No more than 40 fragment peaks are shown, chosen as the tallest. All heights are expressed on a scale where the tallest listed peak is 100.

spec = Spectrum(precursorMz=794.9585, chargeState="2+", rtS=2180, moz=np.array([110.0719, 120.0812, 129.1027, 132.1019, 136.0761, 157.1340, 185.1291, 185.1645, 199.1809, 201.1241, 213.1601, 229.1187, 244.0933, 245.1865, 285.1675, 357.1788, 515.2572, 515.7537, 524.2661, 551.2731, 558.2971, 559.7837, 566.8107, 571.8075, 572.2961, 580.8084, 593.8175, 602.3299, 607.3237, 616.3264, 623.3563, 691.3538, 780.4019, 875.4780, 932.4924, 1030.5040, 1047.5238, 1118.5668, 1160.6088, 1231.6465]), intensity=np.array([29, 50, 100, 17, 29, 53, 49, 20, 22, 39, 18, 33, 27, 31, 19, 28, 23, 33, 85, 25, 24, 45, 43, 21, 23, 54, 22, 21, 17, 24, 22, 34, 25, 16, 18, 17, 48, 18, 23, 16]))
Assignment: QRYKDLQDIIAIL (moderate); else QRYKDLQDIAIIL (very low)
Observed mass: 1587.902 Da
Peak labels for the first candidate: {"y1": 132.10, "imm Y": 136.08, "y2": 245.19, "b2": 285.17, "int(DLQ)": 357.18, "b8-H2O^2": 515.26, "b8-NH3^2": 515.75, "b8^2": 524.27, "b9-H2O^2": 571.81, "b9-NH3^2": 572.30, "b9^2": 580.81, "b5": 691.35, "b7": 932.49, "b8-NH3": 1030.50, "b8": 1047.52, "b9": 1160.61}

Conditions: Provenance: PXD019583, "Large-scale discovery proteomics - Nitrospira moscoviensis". Source species: Nitrospira moscoviensis. The sample: strain: M-1; genome: NZ_CP011801.1; material: cells; medium: NOB mineral salts medium with nitrite; setting: membrane bioreactor, steady state; extract: membrane protein fraction (DDM solubilised). The protease used was chymotrypsin. Data were collected on Q Exactive.